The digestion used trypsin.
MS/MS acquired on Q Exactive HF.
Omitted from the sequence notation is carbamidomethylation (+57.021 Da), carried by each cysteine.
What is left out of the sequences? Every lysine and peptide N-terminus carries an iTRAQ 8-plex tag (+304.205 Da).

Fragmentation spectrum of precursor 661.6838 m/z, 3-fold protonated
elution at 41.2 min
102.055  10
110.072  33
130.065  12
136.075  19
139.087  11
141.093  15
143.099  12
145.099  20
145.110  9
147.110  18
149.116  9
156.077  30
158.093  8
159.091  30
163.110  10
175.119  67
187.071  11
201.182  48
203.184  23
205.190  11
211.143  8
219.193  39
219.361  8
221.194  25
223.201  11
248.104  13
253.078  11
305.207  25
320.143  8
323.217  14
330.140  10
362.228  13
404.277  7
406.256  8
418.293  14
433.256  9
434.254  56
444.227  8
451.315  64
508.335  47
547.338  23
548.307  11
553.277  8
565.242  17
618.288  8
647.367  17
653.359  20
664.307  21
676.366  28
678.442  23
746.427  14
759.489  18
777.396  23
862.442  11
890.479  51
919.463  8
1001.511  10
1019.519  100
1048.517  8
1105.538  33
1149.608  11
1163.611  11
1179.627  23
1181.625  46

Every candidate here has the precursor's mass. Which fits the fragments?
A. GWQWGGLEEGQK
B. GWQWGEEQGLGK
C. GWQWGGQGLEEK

The answer is GWQWGEEQGLGK, option B. b and y ions matched in the spectrum: 6 for A, 9 for B and 6 for C.

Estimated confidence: very high
Assigned peaks: 102.055 [imm E], 159.091 [imm W], 305.207 [intact tag], 362.228 [b1], 451.315 [y1], 508.335 [y2], 548.307 [b2], 676.366 [b3], 678.442 [y4], 862.442 [b4], 919.463 [b5], 1048.517 [b6]